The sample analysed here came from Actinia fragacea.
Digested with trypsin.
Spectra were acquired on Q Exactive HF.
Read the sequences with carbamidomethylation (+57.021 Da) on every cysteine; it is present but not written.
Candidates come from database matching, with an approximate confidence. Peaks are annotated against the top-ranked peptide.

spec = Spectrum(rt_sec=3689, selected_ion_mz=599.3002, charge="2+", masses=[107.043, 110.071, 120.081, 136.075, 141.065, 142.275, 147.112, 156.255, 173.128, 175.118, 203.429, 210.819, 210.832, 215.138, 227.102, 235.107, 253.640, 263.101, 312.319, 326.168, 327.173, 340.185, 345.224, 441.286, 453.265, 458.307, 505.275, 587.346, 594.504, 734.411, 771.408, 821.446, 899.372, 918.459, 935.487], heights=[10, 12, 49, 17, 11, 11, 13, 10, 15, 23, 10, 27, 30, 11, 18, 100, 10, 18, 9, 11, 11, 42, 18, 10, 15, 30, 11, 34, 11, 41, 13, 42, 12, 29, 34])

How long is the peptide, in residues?
The peptide has 10 residues.

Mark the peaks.
y1 = 175.118; y3 = 345.224; y4 = 458.307; y5 = 587.346; y6 = 734.411; y7 = 821.446; y8 = 935.487; b2 = 263.101; y4-NH3 = 441.286; y8-NH3 = 918.459; a2 = 235.107; immonium F = 120.081

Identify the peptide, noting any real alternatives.
DFNSFELGLR (secure, 99%)

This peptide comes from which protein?
A disintegrin and metalloproteinase with thrombospondin motifs adt-1-like isoform X1 (LOC116297102, A0A6P8I8Z5, Actinia tenebrosa), residues 1284 to 1293.

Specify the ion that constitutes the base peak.
The peak at m/z 235.107 comes from a2, that is, the first 2 residues (DF), charge 1+, minus CO.

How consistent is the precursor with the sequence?
Calc. m/z 599.2986, error +2.7 ppm.

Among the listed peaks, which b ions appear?
b2.